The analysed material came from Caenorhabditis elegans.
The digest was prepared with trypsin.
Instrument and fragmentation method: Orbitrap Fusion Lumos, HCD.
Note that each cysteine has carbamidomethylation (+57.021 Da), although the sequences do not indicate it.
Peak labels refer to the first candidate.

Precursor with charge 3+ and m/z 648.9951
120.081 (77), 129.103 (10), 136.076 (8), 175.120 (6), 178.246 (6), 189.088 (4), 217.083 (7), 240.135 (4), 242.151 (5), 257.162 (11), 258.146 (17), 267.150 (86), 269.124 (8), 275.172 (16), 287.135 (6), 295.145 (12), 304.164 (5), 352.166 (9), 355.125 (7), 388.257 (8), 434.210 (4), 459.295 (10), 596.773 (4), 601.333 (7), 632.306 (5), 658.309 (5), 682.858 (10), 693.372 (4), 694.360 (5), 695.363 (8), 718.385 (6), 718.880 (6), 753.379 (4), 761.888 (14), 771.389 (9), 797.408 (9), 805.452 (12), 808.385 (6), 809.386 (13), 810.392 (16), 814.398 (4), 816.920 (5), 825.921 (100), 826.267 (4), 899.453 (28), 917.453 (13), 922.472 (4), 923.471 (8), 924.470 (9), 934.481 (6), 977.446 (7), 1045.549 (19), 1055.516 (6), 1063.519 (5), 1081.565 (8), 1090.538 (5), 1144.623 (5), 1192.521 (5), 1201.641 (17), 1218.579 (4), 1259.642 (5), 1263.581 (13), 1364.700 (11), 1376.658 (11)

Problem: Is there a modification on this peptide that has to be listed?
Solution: No, none to report.

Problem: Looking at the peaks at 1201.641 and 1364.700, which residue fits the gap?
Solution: The separation is 163.059, consistent with tyrosine (Y) at residue mass 163.063.

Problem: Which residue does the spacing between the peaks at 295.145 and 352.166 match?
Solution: The distance between the peaks is 57.021, which fits the residue mass of glycine (G), 57.021.

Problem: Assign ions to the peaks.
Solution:
275.172: y2
388.257: y3
459.295: y4
917.453: y8
1045.549: y9
1144.623: y10
1201.641: y11
601.333: y11++
1364.700: y12
682.858: y12++
718.385: y13++
761.888: y14++
797.408: y15++
825.921: y16++
899.453: y17++
295.145: b2
352.166: b3
129.103: y1-H2O
257.162: y2-H2O
258.146: y2-NH3
753.379: y14-NH3++
816.920: y16-H2O++
267.150: a2
242.151: internal-IQ
287.135: internal-GASA
120.081: imm F
136.076: imm Y
718.880: y13++ isotope

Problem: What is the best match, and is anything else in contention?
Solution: FFGASAYGVKDDVEAIQK
Conf.: 0.99